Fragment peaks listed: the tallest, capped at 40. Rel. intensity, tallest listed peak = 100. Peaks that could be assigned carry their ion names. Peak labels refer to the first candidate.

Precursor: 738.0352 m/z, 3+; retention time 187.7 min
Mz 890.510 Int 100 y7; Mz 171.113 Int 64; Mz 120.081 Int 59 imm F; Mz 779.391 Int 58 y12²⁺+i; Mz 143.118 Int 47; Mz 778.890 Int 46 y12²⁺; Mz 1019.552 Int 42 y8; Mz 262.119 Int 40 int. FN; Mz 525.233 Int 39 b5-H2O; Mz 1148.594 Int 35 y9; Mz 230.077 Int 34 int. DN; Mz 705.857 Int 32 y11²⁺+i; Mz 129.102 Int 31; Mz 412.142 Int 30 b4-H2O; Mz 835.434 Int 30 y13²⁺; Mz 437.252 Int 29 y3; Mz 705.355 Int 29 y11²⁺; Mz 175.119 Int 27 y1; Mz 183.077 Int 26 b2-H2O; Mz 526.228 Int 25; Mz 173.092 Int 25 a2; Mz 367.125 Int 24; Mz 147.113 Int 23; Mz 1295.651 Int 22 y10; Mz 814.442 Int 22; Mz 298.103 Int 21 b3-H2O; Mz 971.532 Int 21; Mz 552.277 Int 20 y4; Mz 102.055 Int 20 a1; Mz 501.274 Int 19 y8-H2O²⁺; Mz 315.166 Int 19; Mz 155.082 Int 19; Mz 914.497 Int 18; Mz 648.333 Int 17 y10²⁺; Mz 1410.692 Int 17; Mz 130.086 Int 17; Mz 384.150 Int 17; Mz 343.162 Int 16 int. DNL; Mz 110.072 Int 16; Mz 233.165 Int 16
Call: EADNLLFNFEEPLKDYVR (prob. 0.99)
Mods: none | Chemical formula: C101H150N24O32 | Theoretical neutral mass: 2211.0848 Da | Cleavages seen: 10 of 17 | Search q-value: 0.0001 | Measured neutral mass: 2211.084 Da

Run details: The enzyme used for digestion was trypsin. The peptides were measured on Q Exactive.